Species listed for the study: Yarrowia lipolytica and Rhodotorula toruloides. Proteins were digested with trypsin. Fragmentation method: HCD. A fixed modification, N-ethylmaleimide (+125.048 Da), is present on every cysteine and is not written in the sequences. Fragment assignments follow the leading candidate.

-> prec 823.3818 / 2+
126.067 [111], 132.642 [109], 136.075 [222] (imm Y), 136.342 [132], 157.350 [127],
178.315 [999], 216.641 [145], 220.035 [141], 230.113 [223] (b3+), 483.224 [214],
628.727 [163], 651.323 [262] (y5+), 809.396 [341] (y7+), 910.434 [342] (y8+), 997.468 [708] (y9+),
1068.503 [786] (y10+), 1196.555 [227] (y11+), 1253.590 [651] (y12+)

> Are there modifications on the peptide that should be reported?
No.

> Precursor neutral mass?
Mass (neutral) 1644.749 Da, computed as (m/z − 1.00728) × 2.

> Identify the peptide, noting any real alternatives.
* TGAYGQASTSAYGQQR (99%)

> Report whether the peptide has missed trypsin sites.
No, none.

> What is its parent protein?
Protein transport protein SEC31 (AAT19DRAFT_12671, A0A2T0AGX2, Rhodotorula toruloides), residues 1000 to 1015; number of other genes with the same peptide: 1.

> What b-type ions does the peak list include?
b3.

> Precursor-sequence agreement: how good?
The calculated value is m/z 823.3819, and the resulting error is -0.1 ppm.